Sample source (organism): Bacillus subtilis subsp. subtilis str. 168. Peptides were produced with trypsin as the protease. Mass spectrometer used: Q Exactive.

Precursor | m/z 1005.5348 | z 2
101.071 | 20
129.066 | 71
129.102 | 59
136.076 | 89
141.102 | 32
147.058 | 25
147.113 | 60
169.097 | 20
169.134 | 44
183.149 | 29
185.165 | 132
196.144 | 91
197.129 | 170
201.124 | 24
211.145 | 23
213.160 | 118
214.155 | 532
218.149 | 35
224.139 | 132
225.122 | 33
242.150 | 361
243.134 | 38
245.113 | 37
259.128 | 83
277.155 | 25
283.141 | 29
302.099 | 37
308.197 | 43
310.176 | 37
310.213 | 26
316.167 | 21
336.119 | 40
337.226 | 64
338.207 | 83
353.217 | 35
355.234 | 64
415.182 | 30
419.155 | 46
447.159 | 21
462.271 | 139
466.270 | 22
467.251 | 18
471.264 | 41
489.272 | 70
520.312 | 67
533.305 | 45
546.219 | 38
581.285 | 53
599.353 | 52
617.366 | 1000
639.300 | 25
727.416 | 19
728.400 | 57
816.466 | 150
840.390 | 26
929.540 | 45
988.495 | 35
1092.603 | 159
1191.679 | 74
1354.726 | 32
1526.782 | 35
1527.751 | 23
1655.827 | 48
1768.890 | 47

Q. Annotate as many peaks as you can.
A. {"101.07": "a1", "129.10": "y1-H2O", "136.08": "imm(Y)", "147.11": "y1", "183.15": "internal PL-CO", "211.15": "internal PL", "214.16": "a2", "224.14": "b2-H2O", "225.12": "b2-NH3", "242.15": "b2", "243.13": "internal IE", "277.16": "internal YI", "302.10": "internal EN[Deamidated]G", "308.20": "internal PPL", "310.18": "y2", "336.12": "internal N[Deamidated]GY", "337.23": "b3-H2O", "338.21": "b3-NH3", "355.23": "b3", "415.18": "internal IEN[Deamidated]G", "466.27": "b4-H2O", "467.25": "b4-NH3", "520.31": "y4", "581.29": "b5-H2O", "617.37": "y5", "639.30": "b6-NH3", "728.40": "y6-NH3", "816.47": "y7", "929.54": "y8", "1092.60": "y9", "1191.68": "y10", "1354.73": "y11", "1526.78": "y13", "1655.83": "y14"}

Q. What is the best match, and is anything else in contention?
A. QIIEN[Deamidated]GYVYIAQPPLYK (98%)

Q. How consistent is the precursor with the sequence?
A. A theoretical m/z of 1005.5328 puts the error at +2.0 ppm.

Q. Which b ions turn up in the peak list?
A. b2 and b3.

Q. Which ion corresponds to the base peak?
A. m/z 617.366 corresponds to y5, i.e. the last 5 residues (PPLYK), charge 1+.

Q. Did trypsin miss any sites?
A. Missed sites: 0.